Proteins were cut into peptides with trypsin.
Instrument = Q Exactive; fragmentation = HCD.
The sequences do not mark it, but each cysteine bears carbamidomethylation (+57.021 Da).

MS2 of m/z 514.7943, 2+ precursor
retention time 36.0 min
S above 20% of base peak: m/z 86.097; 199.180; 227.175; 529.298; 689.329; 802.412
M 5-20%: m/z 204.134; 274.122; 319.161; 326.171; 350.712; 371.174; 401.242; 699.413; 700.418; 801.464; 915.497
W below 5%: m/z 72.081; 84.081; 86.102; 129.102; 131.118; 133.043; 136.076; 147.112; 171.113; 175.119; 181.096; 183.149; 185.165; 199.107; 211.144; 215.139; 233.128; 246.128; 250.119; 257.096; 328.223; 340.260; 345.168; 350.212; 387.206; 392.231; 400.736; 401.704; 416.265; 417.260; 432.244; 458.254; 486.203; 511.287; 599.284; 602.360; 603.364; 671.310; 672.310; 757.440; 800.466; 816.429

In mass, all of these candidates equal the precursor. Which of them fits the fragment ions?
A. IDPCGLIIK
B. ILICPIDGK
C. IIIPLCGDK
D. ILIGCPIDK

The answer is B, ILICPIDGK. Matched b and y ion counts: 7 for A, 12 for B, 10 for C and 9 for D.

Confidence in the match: very strong, 99%
Fragment matches: a(2) 199.180 | Imm-L/I 86.097 | b(2) 227.175 | y(5) 529.298 | y(7) 802.412 | y(6) 689.329 | internal IC 274.122 | y(2) 204.134 | y(3) 319.161 | internal PID 326.171 | y(8) 915.497 | internal ICP 371.174 | internal CPID 486.203 | internal IC-CO 246.128 | y(6)++ 345.168 | b(3) 340.260 | internal LIC 387.206 | y(5)-H2O 511.287 | y(1)-H2O 129.102 | Imm-C(cam) 133.043 | internal PI-CO 183.149 | y(8)++ 458.254 | Imm-K-NH3 84.081 | y(1) 147.112 | internal PI 211.144 | y(4) 432.244
Probable second peptide in the scan: LITPSVLQR (2+, m/z 513.82): y(1) 175.119 | b(3) 328.223 | y(3) 416.265 | y(5) 602.360 | y(6) 699.413 | y(7) 800.466